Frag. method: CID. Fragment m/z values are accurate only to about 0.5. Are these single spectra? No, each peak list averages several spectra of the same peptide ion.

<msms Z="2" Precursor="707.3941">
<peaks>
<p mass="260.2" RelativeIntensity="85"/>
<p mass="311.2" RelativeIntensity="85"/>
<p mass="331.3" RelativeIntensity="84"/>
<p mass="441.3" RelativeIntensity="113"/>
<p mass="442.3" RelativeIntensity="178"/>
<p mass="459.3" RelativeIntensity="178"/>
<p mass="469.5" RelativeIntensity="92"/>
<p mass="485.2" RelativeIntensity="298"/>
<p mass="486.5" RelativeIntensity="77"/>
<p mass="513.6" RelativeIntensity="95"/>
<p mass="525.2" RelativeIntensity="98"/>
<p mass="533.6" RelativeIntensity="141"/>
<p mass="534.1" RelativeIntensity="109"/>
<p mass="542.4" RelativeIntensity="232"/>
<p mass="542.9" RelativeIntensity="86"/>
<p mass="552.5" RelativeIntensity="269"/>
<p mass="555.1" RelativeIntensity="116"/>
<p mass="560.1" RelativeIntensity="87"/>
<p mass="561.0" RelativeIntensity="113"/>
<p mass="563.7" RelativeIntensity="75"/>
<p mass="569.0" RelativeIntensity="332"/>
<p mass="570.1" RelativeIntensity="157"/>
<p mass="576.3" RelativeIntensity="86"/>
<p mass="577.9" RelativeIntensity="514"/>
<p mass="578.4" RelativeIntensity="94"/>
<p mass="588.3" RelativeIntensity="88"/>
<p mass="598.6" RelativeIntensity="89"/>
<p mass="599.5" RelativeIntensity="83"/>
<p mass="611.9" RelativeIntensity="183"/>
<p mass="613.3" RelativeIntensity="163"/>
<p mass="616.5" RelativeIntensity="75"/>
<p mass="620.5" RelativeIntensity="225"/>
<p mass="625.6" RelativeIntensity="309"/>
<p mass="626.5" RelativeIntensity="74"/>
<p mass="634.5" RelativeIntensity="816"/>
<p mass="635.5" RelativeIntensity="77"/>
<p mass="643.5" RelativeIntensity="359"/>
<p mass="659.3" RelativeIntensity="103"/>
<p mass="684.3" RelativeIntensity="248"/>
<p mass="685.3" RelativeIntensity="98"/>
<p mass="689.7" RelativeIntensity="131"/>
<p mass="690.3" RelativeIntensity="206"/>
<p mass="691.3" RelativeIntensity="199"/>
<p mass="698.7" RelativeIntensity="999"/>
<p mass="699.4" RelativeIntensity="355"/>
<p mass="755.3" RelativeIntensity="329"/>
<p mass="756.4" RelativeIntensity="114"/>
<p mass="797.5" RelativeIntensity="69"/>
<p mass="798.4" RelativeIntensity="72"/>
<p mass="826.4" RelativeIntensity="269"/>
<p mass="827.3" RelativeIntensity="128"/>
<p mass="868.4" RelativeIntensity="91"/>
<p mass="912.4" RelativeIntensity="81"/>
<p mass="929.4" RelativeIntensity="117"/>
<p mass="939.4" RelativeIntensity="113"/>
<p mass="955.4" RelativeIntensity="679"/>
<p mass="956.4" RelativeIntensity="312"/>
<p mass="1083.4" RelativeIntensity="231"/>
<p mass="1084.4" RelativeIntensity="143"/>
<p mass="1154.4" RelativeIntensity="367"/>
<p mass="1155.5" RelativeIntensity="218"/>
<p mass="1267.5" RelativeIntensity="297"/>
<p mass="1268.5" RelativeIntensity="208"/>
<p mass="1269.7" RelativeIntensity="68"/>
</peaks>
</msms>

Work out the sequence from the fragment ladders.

The precursor's neutral mass is 1412.774 Da, given m/z 707.3941 and charge 2+.

y series, C-terminal residue first, counted from water plus a proton (19.018):
y2 260.2: +241.2 = a gap that fits K/Q + L/I (order open)
y4 459.3: +199.1 = a gap that fits A + K/Q (order open)
y5 588.3: +129.0 = E
y6 659.3: +71.0 = A
y ion 929.4: +270.1 = a gap that fits N + R (order open)
MH+ minus the last y ion: 484.4 = a stretch that the mass alone does not identify

The b-ion series, read from the N-terminus, with a start of 1.007 (one proton):
b ion 485.2: +484.2 = a stretch that the mass alone does not identify
b ion 613.3: +128.1 = K/Q
b ion 684.3: +71.0 = A
b ion 755.3: +71.0 = A
b ion 826.4: +71.1 = A
b ion 955.4: +129.0 = E
b ion 1083.4: +128.0 = K/Q
b ion 1154.4: +71.0 = A
b ion 1267.5: +113.1 = L/I
Gap between the last b ion and the whole peptide (MH+, less water): 128.3 = K/Q

The steps fix [484.2 Da](K/Q)AAAE(K/Q)AL(K/Q), where a mass stands for residues that they leave open. L = Leu or Ile.

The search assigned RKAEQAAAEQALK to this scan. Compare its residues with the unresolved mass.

RKAE accounts for the 484.2 gap (calc. 484.276).
Peptide mass: 1412.774 Da (calculated).

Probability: 99%
Annotation: 260.2 -> y2 | 459.3 -> y4 | 485.2 -> b4 | 577.9 -> b11^2 | 588.3 -> y5 | 613.3 -> b5 | 634.5 -> b12^2 | 659.3 -> y6 | 684.3 -> b6 | 685.3 -> b6 iso1 | 698.7 -> p-H2O^2 | 755.3 -> b7 | 756.4 -> b7 iso1 | 798.4 -> a8 | 826.4 -> b8 | 827.3 -> b8 iso1 | 912.4 -> y9-NH3 | 929.4 -> y9 | 955.4 -> b9 | 956.4 -> b9 iso1 | 1083.4 -> b10 | 1084.4 -> b10 iso1 | 1154.4 -> b11 | 1155.5 -> b11 iso1 | 1267.5 -> b12 | 1268.5 -> b12 iso1